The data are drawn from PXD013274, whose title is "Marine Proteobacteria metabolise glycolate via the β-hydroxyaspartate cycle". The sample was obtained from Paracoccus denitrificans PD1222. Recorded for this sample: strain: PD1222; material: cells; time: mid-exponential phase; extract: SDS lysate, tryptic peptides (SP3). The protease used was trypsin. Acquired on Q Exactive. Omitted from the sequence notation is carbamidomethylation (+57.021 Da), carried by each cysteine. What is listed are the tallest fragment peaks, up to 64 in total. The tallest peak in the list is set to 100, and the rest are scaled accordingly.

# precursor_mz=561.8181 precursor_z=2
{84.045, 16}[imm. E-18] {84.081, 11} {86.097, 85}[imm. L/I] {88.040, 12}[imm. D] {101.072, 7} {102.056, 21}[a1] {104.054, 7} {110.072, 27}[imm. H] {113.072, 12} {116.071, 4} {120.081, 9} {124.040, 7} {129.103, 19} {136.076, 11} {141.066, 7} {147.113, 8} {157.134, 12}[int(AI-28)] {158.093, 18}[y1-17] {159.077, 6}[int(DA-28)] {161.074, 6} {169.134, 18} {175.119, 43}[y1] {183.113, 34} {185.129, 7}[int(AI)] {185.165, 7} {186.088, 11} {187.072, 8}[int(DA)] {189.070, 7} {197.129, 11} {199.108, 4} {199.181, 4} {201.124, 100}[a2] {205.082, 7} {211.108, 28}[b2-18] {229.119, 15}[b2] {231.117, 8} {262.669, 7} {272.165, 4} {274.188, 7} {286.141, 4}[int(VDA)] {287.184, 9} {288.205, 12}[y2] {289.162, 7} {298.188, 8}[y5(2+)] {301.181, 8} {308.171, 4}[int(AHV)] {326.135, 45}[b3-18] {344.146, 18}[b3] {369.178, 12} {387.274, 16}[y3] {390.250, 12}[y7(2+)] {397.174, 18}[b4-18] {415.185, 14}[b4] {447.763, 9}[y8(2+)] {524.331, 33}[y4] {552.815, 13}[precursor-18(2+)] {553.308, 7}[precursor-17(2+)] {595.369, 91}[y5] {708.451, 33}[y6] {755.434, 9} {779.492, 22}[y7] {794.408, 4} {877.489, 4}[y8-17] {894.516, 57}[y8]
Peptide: EVDAIAHVLR
Confidence in the match: 0.99
PTMs: none | Molecular formula: C49H83N15O15 | Monoisotopic mass: 1121.6193 Da | Precursor error: +2.1 ppm | Matched intensity: 74% | From protein: Ribosome-binding ATPase YchF (ychF, A1AYV4) | Position in protein: 97-106 | Taxon: Paracoccus denitrificans | Stretches of unproven order: E1-V2